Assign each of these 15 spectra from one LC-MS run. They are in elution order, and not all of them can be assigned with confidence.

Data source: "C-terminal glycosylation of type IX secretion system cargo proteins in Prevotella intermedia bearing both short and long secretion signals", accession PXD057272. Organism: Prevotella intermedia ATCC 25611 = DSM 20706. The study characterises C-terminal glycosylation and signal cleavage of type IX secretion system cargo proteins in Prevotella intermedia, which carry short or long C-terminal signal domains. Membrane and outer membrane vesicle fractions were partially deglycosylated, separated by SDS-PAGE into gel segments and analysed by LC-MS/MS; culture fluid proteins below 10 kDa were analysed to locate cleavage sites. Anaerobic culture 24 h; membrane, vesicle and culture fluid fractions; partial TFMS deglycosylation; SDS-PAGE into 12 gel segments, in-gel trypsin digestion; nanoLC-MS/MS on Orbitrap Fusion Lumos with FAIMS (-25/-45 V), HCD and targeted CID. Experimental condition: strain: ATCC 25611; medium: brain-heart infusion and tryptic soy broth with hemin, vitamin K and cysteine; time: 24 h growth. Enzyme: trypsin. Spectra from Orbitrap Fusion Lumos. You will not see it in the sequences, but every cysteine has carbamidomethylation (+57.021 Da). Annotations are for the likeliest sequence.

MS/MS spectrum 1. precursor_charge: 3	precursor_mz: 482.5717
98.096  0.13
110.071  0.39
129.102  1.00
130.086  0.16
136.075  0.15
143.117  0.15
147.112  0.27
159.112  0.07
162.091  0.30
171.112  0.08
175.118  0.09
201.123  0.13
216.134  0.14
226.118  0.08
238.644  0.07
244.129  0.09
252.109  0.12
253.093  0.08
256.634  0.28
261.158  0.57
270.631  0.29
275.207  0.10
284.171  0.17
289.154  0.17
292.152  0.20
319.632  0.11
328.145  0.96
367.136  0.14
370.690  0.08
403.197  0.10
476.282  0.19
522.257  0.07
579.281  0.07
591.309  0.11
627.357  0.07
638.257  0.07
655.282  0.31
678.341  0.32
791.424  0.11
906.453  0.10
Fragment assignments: 98.096 a1, 110.071 immonium H, 129.102 y1-H2O, 130.086 y1-NH3, 136.075 immonium Y, 147.112 y1, 201.123 int(LS), 216.134 int(SK), 238.644 y4 2+, 244.129 y2-NH3, 252.109 int(NH), 253.093 int(HD), 261.158 y2, 270.631 b4 2+, 289.154 b2, 319.632 b5-NH3 2+, 328.145 b5 2+, 367.136 int(NHD), 403.197 b3, 476.282 y4, 522.257 y9 2+, 579.281 y10 2+, 591.309 y5, 638.257 b5-NH3, 655.282 b5, 678.341 y6, 791.424 y7, 906.453 y8
Candidate: (+26.02)-VYNHDLSDSKNK
Chance of being right: 85%
Next best: something unlisted (15%)

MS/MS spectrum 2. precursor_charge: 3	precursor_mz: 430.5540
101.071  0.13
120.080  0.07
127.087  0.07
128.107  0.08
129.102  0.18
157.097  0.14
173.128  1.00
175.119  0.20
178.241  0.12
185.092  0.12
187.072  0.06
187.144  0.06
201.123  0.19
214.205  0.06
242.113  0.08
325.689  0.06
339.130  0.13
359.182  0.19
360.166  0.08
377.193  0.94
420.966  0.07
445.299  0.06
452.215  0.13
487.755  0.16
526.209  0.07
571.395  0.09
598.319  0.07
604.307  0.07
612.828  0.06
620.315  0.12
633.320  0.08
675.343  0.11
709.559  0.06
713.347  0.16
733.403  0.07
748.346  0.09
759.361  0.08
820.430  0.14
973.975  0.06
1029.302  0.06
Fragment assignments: 157.097 int(PS-CO), 173.128 a2, 175.119 y1, 185.092 int(PS), 201.123 b2, 242.113 int(GPS), 359.182 y2-H2O, 360.166 y2-NH3, 377.193 y2, 452.215 b5-H2O, 487.755 y8 2+, 620.315 y4, 733.403 y5, 820.430 y6
Candidate: TVDGPSLKDW(+15.99)R
Chance of being right: 90%

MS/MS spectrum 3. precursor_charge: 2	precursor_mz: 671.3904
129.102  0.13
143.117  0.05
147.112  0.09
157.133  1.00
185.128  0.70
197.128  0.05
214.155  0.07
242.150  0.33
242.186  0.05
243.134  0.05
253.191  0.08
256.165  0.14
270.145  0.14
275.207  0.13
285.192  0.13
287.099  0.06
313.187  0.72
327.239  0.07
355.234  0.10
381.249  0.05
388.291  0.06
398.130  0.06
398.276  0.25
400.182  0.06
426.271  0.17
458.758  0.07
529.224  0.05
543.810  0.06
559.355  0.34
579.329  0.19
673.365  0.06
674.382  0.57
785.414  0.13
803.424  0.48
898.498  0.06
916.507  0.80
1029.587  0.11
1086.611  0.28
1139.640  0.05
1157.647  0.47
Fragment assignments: 129.102 y1-H2O, 147.112 y1, 157.133 a2, 185.128 b2, 242.150 int(IAG), 242.186 int(LK), 243.134 int(LE), 256.165 b3, 275.207 y2, 285.192 a4, 287.099 int(N(+0.98)GN), 313.187 b4, 355.234 int(IAGI), 388.291 y3, 398.276 a5, 400.182 int(N(+0.98)GNL), 426.271 b5, 458.758 y8 2+, 543.810 y10 2+, 559.355 y5, 579.329 y11 2+, 674.382 y6, 785.414 y7-H2O, 803.424 y7, 898.498 y8-H2O, 916.507 y8, 1029.587 y9, 1086.611 y10, 1139.640 y11-H2O, 1157.647 y11
Candidate: AIAGILEN(+0.98)GNLKK
Chance of being right: 99%

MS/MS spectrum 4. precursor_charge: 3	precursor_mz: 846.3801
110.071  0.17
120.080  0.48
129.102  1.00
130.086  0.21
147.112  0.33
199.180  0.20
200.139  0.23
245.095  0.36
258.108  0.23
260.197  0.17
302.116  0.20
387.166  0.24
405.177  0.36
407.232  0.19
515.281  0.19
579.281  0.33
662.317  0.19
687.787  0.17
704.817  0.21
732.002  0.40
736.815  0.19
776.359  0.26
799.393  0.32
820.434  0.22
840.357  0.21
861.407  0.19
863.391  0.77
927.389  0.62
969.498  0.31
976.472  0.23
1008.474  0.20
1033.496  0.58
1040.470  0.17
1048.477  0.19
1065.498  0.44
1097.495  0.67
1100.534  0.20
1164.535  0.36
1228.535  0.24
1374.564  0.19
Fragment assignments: 120.080 immonium F, 129.102 y1-H2O, 130.086 y1-NH3, 147.112 y1, 200.139 b2, 260.197 y2, 302.116 int(GPM(+15.99)), 387.166 int(EQF-H2O), 405.177 int(EQF), 704.817 y13-CH4SO 2+, 736.815 y13 2+, 840.357 y7, 861.407 b7, 927.389 y8, 1008.474 b8, 1040.470 y9, 1048.477 b9-NH3, 1065.498 b9, 1097.495 y10, 1228.535 y11
Candidate: AKEQFEQFGPM(+15.99)MGLSNM(+31.99)GDMIK
Chance of being right: 65%
Next best: AKEQFEQFGPM(+15.99)MGLSNMGDM(+31.99)IK (15%); something unlisted (20%)
The site of the modification is ambiguous.

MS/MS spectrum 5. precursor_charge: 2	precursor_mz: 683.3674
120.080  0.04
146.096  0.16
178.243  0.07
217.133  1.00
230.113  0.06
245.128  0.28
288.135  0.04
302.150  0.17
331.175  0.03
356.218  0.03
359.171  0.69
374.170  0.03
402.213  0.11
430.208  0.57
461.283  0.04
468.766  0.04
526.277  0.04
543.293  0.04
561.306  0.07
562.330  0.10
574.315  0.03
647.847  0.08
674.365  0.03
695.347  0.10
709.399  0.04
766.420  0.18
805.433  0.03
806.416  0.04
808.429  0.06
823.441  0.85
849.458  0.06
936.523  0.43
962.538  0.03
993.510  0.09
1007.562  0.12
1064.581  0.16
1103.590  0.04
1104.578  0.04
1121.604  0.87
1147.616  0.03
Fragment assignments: 120.080 immonium F, 217.133 a2, 245.128 b2, 302.150 b3, 331.175 a4, 359.171 b4, 402.213 a5, 430.208 b5, 461.283 y4, 468.766 y9 2+, 543.293 b6, 561.306 y12 2+, 562.330 y5, 674.365 p-H2O 2+, 709.399 y6, 766.420 y7, 805.433 y8-H2O, 806.416 y8-NH3, 823.441 y8, 936.523 y9, 1007.562 y10, 1064.581 y11, 1103.590 y12-H2O, 1104.578 y12-NH3, 1121.604 y12
Candidate: (+26.02)-AFGGALGGFTTGRK
Chance of being right: 70%
Next best: something unlisted (30%)

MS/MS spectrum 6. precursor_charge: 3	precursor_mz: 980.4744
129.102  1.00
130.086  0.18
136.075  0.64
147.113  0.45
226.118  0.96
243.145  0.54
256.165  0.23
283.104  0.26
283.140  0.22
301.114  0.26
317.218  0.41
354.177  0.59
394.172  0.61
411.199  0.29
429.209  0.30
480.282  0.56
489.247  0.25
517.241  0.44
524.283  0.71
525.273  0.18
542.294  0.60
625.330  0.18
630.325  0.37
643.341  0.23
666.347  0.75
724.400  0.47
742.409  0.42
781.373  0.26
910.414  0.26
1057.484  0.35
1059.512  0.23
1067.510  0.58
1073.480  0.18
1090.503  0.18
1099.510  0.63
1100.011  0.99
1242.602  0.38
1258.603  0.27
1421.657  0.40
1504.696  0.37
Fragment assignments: 129.102 y1-H2O, 130.086 y1-NH3, 136.075 immonium Y, 147.113 y1, 226.118 int(PAG), 243.145 int(NK), 283.104 b3-H2O, 301.114 b3, 317.218 y3, 354.177 int(PAGQ), 411.199 b4-H2O, 429.209 b4, 480.282 y4, 517.241 int(PAGQY), 524.283 b5-H2O, 525.273 b5-NH3, 542.294 b5, 625.330 b6-H2O, 630.325 int(PAGQYI), 643.341 b6, 666.347 y6, 724.400 b7-H2O, 742.409 b7, 781.373 y7, 910.414 y8, 1057.484 y9, 1090.503 y19-H2O 2+, 1099.510 y19 2+, 1100.011 y19 2+ 13C, 1242.602 y11
Candidate: EGNKITVPAGQYIM(+31.99)YGKFEDGEYGIK
Chance of being right: 85%
Next best: something unlisted (15%)

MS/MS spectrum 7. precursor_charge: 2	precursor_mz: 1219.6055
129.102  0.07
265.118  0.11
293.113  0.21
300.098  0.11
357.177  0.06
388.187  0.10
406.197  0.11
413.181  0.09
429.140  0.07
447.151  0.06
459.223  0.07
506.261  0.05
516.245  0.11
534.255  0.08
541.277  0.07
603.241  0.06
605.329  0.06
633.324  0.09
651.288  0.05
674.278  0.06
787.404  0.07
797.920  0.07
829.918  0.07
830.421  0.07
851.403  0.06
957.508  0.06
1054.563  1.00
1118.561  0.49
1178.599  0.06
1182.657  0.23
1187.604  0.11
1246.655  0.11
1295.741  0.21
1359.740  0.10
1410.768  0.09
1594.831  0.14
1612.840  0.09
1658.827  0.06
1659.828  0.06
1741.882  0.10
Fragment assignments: 265.118 a2, 293.113 b2, 357.177 int(AGVE), 388.187 b3-H2O, 406.197 b3, 429.140 int(EW(+15.99)D-H2O), 447.151 int(EW(+15.99)D), 459.223 b4-H2O, 506.261 a5, 516.245 b5-H2O, 534.255 b5, 605.329 a6, 633.324 b6, 651.288 y6, 787.404 y8-CH4SO, 829.918 y15-H2O 2+, 830.421 y15-H2O 2+ 13C, 851.403 y8, 957.508 y10-CH4SO, 1054.563 y11-CH4SO, 1118.561 y11, 1182.657 y12-CH4SO, 1187.604 p-CH4SO 2+, 1246.655 y12, 1295.741 y13-CH4SO, 1359.740 y13, 1410.768 y14-CH4SO, 1612.840 y15-CH4SO, 1658.827 y15-H2O, 1659.828 y15-NH3, 1741.882 y16-CH4SO
Candidate: EYLAGVEW(+15.99)DIKPGITVSM(+15.99)GGQR
Chance of being right: 40%
Next best: something unlisted (60%)

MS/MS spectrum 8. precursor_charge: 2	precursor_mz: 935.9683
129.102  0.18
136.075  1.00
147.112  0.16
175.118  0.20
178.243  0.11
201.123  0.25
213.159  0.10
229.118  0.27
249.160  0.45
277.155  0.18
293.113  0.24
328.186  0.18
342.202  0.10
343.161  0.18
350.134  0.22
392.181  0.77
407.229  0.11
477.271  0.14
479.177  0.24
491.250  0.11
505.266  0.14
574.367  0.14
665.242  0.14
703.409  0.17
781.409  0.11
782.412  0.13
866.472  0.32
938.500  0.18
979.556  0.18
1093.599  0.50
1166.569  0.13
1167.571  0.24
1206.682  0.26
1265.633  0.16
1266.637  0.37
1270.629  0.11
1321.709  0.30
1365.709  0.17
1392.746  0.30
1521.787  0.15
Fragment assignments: 136.075 immonium Y, 175.118 y1, 201.123 int(DI-CO), 229.118 int(DI), 249.160 int(LY-CO), 277.155 int(LY), 293.113 int(YE), 343.161 int(DIN), 350.134 b3, 479.177 b4, 574.367 y5, 665.242 b6, 703.409 y6, 866.472 y7, 979.556 y8, 1093.599 y9, 1206.682 y10, 1321.709 y11, 1392.746 y12, 1521.787 y13
Candidate: DAYEADINLYETGLKR
Chance of being right: 90%

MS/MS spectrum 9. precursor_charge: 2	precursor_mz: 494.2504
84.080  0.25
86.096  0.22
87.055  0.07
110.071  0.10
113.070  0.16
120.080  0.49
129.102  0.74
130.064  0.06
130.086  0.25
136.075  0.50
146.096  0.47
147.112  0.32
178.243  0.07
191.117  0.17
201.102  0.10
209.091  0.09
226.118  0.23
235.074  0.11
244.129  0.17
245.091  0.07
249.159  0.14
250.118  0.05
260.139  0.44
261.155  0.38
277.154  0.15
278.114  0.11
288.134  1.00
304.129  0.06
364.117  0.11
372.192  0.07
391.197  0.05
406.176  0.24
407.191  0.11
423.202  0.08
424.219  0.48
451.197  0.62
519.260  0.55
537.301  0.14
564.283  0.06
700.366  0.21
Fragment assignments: 84.080 immonium K-NH3, 86.096 immonium L/I, 87.055 immonium N, 120.080 immonium F, 129.102 y1-H2O, 130.086 y1-NH3, 136.075 immonium Y, 146.096 a1, 147.112 y1, 244.129 y2-NH3, 249.159 int(YI-CO), 250.118 int(NY-CO), 260.139 a2, 261.155 y2, 277.154 int(YI), 278.114 int(NY), 288.134 b2, 391.197 int(NYI), 407.191 y3-NH3, 423.202 a3, 424.219 y3, 451.197 b3, 537.301 y4, 564.283 b4, 700.366 y5
Candidate: (+26.02)-FNYIYNK
Chance of being right: 90%

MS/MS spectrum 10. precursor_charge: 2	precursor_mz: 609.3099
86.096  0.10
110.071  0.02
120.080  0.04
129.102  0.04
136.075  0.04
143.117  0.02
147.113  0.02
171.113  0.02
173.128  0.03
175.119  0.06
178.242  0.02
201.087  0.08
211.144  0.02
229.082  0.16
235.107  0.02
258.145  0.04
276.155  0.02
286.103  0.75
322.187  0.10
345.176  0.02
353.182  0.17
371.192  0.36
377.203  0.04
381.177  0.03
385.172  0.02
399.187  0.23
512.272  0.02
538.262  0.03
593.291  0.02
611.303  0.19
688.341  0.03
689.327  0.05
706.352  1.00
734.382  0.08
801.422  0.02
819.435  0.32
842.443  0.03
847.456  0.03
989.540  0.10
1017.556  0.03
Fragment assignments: 86.096 immonium L/I, 120.080 immonium F, 143.117 int(GI-CO), 171.113 int(GI), 175.119 y1, 201.087 a2, 211.144 int(IP), 229.082 b2, 286.103 b3, 322.187 y2, 371.192 a4, 381.177 b4-H2O, 385.172 int(PASE), 399.187 b4, 512.272 b5, 538.262 y4, 688.341 y6-H2O, 689.327 y6-NH3, 706.352 y6, 801.422 y7-H2O, 819.435 y7, 989.540 y9
Candidate: (+26.02)-SDGIIPASEFR
Chance of being right: 85%
Next best: something unlisted (15%)

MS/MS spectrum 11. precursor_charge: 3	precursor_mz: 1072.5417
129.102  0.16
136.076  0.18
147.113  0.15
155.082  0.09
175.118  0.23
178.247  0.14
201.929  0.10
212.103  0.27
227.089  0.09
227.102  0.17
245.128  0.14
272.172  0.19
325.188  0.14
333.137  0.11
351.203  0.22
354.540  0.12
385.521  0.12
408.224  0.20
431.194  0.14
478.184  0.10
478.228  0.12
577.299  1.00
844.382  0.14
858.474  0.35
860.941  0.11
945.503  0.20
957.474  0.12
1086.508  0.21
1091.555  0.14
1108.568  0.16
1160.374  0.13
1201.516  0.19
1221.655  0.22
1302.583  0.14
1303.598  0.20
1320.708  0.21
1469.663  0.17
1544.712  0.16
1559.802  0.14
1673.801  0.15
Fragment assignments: 129.102 y1-H2O, 136.076 immonium Y, 147.113 y1, 155.082 int(GP), 212.103 int(PN), 227.102 int(PE), 325.188 int(PNL), 351.203 y3, 431.194 int(PEGF), 577.299 y5, 858.474 y8, 945.503 y9, 1091.555 y10-NH3, 1108.568 y10, 1221.655 y11, 1320.708 y12, 1469.663 b13
Candidate: FLHTLENM(+15.99)GPSPEPNLTVLYSPALPEGFK via the M+1 peak
Chance of being right: 75%
Next best: something unlisted (25%)

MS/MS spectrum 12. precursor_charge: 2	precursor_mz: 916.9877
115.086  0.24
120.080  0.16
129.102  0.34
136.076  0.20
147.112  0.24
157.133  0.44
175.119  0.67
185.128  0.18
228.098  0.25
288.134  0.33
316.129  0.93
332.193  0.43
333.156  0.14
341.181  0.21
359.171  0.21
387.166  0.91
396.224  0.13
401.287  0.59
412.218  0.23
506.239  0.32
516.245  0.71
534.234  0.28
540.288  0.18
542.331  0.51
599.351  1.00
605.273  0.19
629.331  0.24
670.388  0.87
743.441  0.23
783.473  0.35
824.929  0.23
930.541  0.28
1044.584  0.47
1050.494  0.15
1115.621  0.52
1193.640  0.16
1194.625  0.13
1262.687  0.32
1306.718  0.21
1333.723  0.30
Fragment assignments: 120.080 immonium F, 129.102 y1-H2O, 147.112 y1, 157.133 a2, 185.128 b2, 288.134 int(PW(+31.99)-CO), 316.129 int(PW(+31.99)), 332.193 y3, 333.156 int(FAN), 387.166 int(PW(+31.99)A), 396.224 int(PIGQ), 534.234 int(PW(+31.99)AF), 542.331 y5, 599.351 y6, 605.273 int(PW(+31.99)AFA), 670.388 y7, 783.473 y8, 824.929 y15 2+, 930.541 y9, 1044.584 y10, 1115.621 y11, 1262.687 y12, 1333.723 y13
Candidate: ALPW(+31.99)AFANFIAGPIGQK
Chance of being right: 90%

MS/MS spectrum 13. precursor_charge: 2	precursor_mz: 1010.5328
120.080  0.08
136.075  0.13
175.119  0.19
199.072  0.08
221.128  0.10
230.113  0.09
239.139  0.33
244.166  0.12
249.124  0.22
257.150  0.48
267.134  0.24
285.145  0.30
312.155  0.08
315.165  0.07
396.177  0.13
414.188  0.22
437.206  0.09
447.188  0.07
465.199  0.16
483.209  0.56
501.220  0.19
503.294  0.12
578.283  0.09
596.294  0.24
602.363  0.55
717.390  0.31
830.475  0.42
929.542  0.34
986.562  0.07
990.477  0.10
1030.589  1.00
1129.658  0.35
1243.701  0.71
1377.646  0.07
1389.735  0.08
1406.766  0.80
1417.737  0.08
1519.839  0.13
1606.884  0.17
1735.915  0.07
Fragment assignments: 136.075 immonium Y, 175.119 y1, 257.150 a2, 267.134 b2-H2O, 285.145 b2, 315.165 int(NVT), 396.177 b3-H2O, 414.188 b3, 483.209 b4-H2O, 501.220 b4, 503.294 y4, 596.294 b5-H2O, 602.363 y5, 717.390 y6, 830.475 y7, 929.542 y8, 990.477 b8, 1030.589 y9, 1129.658 y10, 1243.701 y11, 1389.735 y12-NH3, 1406.766 y12, 1519.839 y13, 1606.884 y14, 1735.915 y15
Candidate: (+42.01)-EIESLYNVTVLDVNTIR
Chance of being right: 65%
Next best: something unlisted (35%)

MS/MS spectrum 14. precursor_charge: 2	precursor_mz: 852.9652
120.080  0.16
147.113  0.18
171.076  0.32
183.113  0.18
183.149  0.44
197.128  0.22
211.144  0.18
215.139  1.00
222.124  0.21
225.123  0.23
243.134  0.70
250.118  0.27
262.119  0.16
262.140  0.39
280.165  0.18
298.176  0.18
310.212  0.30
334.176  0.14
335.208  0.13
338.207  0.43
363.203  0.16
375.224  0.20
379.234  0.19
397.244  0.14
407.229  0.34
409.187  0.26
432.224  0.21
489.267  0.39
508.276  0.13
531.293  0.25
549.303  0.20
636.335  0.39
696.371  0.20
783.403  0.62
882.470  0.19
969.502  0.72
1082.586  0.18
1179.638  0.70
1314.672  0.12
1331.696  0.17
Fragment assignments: 120.080 immonium F, 147.113 y1, 183.149 int(PI-CO), 197.128 a2, 211.144 int(PI), 225.123 b2, 262.119 int(FN), 262.140 y2, 280.165 int(PIS-H2O), 298.176 int(PIS), 310.212 a3, 334.176 int(SVF), 338.207 b3, 375.224 y3, 397.244 int(PISV), 407.229 b4-H2O, 409.187 int(FFN), 489.267 y4, 508.276 b5-H2O, 636.335 y5, 783.403 y6, 882.470 y7, 969.502 y8, 1082.586 y9, 1179.638 y10
Candidate: (-18.01)-ELISTPISVFFNIDK
Chance of being right: 35%
Next best: something unlisted (65%)

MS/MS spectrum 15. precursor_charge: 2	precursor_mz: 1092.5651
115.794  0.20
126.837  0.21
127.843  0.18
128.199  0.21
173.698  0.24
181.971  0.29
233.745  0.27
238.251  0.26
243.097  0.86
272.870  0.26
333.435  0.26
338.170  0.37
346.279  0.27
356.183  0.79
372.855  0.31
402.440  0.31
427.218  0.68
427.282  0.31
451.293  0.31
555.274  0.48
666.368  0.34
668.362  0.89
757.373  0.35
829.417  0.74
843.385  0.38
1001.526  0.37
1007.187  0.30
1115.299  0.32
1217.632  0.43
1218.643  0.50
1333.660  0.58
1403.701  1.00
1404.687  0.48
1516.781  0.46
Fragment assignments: 243.097 b2, 338.170 b3-H2O, 356.183 b3, 427.218 b4, 555.274 b5, 668.362 b6, 829.417 y6, 1217.632 y9, 1218.643 y9 13C, 1403.701 y11, 1516.781 y12
Candidate: (+42.01)-EALAQLLADFQIYYTNLR
Chance of being right: 90%